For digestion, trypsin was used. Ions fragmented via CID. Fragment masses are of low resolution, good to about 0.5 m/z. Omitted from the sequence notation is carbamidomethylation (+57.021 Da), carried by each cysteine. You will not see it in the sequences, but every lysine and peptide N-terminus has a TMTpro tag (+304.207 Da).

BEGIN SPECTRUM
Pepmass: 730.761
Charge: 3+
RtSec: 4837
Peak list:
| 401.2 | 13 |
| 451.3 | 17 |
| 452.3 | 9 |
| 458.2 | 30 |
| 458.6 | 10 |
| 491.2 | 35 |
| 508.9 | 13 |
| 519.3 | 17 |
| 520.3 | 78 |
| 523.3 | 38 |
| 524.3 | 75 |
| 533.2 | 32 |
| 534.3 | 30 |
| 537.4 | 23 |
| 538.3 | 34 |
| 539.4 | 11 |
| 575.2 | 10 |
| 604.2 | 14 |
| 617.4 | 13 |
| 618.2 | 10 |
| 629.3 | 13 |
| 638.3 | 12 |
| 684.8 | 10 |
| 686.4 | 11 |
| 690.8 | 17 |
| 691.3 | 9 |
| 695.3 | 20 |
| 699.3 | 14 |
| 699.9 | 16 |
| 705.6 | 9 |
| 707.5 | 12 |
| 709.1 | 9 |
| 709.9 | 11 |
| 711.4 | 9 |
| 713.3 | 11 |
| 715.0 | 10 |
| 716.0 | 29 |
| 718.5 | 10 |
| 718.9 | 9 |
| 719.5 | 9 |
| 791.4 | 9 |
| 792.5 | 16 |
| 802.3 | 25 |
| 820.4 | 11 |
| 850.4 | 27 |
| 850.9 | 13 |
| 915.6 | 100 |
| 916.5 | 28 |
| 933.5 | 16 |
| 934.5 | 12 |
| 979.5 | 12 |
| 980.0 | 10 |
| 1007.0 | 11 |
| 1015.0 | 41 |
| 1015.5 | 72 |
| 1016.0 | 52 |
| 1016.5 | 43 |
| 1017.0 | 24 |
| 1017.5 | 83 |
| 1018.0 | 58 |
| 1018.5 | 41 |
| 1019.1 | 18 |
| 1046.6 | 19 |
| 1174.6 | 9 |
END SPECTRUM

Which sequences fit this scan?
ADLESLLQTPGGKPR, 0.99

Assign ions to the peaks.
{"b2+": 491.2, "y7++": 508.9, "y9++ or b9-H2O++": 629.3, "b9++": 638.3, "b5-H2O+": 802.3, "b5+": 820.4, "y13++": 850.4, "y6+": 915.6, "y6+ isotope": 916.5, "b6+": 933.5, "b6+ isotope": 934.5, "b7+": 1046.6, "b8+": 1174.6}